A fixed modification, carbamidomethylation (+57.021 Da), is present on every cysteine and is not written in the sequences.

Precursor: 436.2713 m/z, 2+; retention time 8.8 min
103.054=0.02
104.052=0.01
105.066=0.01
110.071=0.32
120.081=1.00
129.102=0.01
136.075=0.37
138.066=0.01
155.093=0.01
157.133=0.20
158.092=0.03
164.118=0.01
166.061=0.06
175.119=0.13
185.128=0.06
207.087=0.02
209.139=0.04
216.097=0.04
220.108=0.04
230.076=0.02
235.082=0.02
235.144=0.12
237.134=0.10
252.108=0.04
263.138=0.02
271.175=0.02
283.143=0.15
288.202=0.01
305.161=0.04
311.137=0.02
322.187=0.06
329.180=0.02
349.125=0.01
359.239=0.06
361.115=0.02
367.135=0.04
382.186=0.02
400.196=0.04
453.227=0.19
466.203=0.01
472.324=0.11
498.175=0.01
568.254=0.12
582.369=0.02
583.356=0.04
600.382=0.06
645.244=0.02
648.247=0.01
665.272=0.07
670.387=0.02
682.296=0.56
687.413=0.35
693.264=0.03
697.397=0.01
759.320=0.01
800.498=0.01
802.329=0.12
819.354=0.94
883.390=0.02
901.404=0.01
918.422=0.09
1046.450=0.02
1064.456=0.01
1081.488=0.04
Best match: ALSQLALR
Confidence in the match: 99%
Alternative assignments: n/a
Chemical formula: C38H70N12O11 | Calculated mass: 870.5287 Da | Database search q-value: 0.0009 | Order taken from the database: none
Peaks accounted for: a2 157.133; y1-NH3 158.092; y1 175.119; b2 185.128; y2-NH3 271.175; y2 288.202; y3 359.239; y4 472.324; y5-NH3 583.356; y5 600.382; y6-NH3 670.387; y6 687.413; y7 800.498

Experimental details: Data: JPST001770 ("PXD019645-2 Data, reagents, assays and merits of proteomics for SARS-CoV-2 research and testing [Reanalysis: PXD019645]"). Digestion of the proteins employed trypsin. Recorded on Orbitrap Fusion Lumos.